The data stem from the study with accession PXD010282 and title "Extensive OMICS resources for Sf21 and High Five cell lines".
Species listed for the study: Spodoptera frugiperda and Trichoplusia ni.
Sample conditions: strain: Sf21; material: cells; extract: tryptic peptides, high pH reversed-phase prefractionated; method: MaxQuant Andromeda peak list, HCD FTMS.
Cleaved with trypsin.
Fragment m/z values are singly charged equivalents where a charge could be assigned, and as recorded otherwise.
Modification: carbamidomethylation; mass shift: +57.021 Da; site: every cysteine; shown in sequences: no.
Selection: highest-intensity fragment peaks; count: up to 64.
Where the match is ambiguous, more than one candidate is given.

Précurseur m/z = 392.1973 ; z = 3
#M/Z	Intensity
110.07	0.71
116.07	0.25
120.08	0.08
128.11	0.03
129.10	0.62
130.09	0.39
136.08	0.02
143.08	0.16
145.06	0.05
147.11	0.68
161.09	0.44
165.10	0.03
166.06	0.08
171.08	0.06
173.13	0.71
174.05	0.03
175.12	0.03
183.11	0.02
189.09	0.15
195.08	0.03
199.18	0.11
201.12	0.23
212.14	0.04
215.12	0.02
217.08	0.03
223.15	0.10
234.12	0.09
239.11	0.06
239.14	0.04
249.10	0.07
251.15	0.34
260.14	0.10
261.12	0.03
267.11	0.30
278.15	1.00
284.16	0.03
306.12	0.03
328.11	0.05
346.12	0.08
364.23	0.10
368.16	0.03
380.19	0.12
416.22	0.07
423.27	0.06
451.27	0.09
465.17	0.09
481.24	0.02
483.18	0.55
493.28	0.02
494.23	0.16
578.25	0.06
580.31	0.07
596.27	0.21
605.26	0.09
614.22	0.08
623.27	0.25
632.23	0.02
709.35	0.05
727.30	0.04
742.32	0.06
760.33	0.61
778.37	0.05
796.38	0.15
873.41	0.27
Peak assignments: [(147.11, "y1"), (278.15, "y2"), (494.23, "y4"), (623.27, "y5"), (760.33, "y6"), (873.41, "y7"), (189.09, "b2"), (129.10, "y1-H2O"), (130.09, "y1-NH3"), (260.14, "y2-H2O"), (261.12, "y2-NH3"), (605.26, "y5-H2O"), (742.32, "y6-H2O"), (171.08, "b2-H2O"), (284.16, "b3-H2O"), (161.09, "a2"), (173.13, "SI-CO internal"), (183.11, "SI-H2O internal"), (201.12, "SI internal"), (217.08, "TD internal"), (223.15, "LH-CO internal"), (239.11, "HE-CO internal"), (249.10, "HE-H2O internal"), (251.15, "LH internal"), (267.11, "HE internal"), (328.11, "ETD-H2O internal"), (346.12, "ETD internal"), (364.23, "ILH internal"), (368.16, "HET internal"), (380.19, "LHE internal"), (451.27, "SILH internal"), (481.24, "LHET internal"), (483.18, "HETD internal"), (493.28, "ILHE internal"), (110.07, "immonium H")]
Peptide: TSILHETDMK, almost certain
Calculated mass: 1173.5700 Da
Intensity explained: 81%
Backbone bonds with an ion: 7 of 9
Precursor neutral mass: 1173.570 Da